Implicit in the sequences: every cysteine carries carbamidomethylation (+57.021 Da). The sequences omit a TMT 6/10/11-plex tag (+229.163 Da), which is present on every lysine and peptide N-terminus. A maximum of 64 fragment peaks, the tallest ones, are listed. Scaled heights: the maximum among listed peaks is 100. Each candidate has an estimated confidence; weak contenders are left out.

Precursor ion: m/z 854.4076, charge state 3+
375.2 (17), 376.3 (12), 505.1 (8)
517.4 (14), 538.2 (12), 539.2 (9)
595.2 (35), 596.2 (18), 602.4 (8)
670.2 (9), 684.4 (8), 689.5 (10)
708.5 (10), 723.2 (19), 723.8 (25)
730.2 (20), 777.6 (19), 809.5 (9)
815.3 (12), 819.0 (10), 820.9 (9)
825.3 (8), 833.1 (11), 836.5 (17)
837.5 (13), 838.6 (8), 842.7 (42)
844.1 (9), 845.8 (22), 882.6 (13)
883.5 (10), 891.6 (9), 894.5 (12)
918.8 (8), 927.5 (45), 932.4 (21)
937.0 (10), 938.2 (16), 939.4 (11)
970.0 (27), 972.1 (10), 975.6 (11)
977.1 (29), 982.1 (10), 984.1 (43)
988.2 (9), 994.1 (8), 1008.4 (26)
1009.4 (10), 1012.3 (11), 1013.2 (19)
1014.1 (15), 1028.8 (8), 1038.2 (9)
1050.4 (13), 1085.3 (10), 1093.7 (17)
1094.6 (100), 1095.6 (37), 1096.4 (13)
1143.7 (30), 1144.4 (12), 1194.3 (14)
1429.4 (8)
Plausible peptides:
#1 DAM[+15.9949]DFINDATDVNDALGYVTR, probability 90%
Modifications: oxidation on M3
Precursor error: +2.2 ppm
Share of listed intensity explained: 32%
Bond coverage: 11 of 20
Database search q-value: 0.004
Source protein: Collagen alpha-1(VI) chain (COL6A1, P12109)
Protein's organism: Homo sapiens
Measured neutral mass: 2560.201 Da
Specificity: one end was not made by the enzyme
Explained peaks: b15^2 at 927.5, b16^2 at 984.1, y5 at 595.2, b19^2 at 1143.7, y9 at 1008.4, b12^2 at 777.6, y5 13C at 596.2, y3 at 375.2, b6 at 938.2, b20^2 at 1194.3, y8 at 894.5, y4 at 538.2, b17^2 at 1012.3, b6 13C at 939.4, y9 13C at 1009.4, y6 at 708.5, b10^2 at 670.2, b5 at 825.3

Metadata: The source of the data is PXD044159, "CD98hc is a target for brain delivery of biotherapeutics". The sample was prepared from Homo sapiens. Proteolysis: trypsin. The fragmentation method was CID, and the measurements were made on Orbitrap Fusion. MS2 resolution: low (0.5 m/z tolerance).